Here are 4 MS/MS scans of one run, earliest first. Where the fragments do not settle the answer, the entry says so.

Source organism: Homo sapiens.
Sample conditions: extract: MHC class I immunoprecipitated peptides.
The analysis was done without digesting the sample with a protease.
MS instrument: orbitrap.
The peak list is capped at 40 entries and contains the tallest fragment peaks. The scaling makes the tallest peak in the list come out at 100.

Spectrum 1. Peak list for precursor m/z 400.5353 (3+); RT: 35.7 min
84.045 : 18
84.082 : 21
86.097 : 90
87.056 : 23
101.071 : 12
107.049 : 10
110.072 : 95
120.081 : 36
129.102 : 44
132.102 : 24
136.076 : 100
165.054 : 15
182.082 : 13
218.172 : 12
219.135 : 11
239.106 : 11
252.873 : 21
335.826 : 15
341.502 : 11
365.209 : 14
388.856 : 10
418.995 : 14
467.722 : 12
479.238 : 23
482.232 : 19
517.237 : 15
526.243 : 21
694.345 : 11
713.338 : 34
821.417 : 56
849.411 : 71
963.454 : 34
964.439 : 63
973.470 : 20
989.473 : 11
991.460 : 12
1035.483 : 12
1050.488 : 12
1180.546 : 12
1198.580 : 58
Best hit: unidentified

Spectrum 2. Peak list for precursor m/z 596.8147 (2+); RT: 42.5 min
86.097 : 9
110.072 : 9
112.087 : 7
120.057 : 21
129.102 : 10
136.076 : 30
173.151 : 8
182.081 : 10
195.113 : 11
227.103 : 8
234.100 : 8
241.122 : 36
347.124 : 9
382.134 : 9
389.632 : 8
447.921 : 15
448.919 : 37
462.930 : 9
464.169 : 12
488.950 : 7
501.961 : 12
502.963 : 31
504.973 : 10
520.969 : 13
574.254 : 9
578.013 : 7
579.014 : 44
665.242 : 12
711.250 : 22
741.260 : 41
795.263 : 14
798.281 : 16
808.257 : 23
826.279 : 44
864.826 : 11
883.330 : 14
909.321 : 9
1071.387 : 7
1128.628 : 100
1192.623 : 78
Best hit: no confident match

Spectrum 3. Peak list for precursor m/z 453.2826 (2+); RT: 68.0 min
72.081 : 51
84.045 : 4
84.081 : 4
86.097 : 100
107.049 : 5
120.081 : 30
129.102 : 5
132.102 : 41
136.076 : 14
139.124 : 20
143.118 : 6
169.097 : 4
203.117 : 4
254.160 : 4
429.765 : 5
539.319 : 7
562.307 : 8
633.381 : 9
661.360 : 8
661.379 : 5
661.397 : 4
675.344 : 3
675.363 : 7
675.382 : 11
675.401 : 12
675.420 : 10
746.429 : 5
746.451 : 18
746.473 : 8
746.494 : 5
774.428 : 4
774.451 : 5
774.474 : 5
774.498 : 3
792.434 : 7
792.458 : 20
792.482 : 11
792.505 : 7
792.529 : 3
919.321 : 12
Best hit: LPRPPNVL
Conf.: 0.25
Other candidates: IPRPPGGVL 0.25; other 0.50
Different peptides fit this precursor.
Peaks accounted for for the first candidate: 86.10 Imm-L/I, 72.08 Imm-V, 132.10 y1, 675.40 b6, 792.48 y7, 746.47 a7, 562.31 internal-PRPPN, 539.32 y5, 774.45 b7, 661.38 internal-PRPPNV, 254.16 internal-PR

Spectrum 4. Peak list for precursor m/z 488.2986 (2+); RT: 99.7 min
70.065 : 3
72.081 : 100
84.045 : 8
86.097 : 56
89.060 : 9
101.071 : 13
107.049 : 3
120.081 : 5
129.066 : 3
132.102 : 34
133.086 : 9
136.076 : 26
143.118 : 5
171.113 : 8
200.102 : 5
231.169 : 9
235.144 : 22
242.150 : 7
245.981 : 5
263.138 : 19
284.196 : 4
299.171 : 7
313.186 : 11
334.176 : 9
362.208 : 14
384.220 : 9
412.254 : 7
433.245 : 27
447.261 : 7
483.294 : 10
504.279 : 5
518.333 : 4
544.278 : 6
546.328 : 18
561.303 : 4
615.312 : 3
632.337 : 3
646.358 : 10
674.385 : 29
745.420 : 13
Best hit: VYVAIQAVL
Conf.: 0.98
Other candidates: none
Calculated monoisotopic mass: 974.5801 Da; Mass error: +2.6 ppm; Protein match: Actin-related protein 2 (ACTR2, P61160); Residues: 136-144; Protein's organism: Homo sapiens; Order not fixed by the main ion series: V1-Y2
Peaks accounted for: 72.08 Imm-V, 86.10 Imm-L/I, 132.10 y1, 674.39 b6, 433.25 b4, 136.08 Imm-Y, 235.14 a2, 263.14 b2, 546.33 b5, 362.21 b3, 101.07 Imm-Q, 745.42 b7, 313.19 internal-AIQ, 334.18 internal-YVA, 231.17 y2, 384.22 internal-AIQA, 84.05 Imm-Q-NH3, 171.11 internal-VA, 242.15 internal-IQ, 447.26 internal-YVAI, 412.25 y4-H2O, 299.17 internal-QAV, 143.12 internal-VA-CO, 200.10 internal-QA, 284.20 y3-H2O, 518.33 a5